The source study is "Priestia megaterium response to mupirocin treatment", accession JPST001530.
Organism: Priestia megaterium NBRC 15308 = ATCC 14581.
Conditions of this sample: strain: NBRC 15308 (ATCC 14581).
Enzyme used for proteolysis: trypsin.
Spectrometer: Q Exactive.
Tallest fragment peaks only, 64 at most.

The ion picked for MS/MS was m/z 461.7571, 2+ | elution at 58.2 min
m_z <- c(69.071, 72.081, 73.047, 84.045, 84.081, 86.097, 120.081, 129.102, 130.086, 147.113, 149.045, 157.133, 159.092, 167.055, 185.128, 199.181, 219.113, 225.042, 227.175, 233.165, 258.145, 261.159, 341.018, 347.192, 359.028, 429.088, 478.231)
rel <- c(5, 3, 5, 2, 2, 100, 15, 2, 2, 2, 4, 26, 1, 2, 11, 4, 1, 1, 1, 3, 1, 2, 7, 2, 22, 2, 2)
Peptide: IAFLMAEK (prob. 0.99)
Chemical formula: C43H71N9O11S
Calculated monoisotopic mass: 921.4994 Da
Error: +0.3 ppm
Matched intensity: 75%
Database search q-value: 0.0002
Protein match: ATP-dependent DNA helicase (pcrA, A0A0B6AB41)
Residues: 45-52
Neutral mass: 921.500 Da
What each peak is: 147.11 -> y1; 347.19 -> y3; 478.23 -> y4; 185.13 -> b2; 129.10 -> y1-H2O; 130.09 -> y1-NH3; 258.15 -> y2-H2O; 157.13 -> a2; 219.11 -> int(AF); 233.17 -> int(FL-CO); 261.16 -> int(FL); 84.05 -> E-H2O immonium; 84.08 -> K-NH3 immonium; 86.10 -> L/I immonium; 120.08 -> F immonium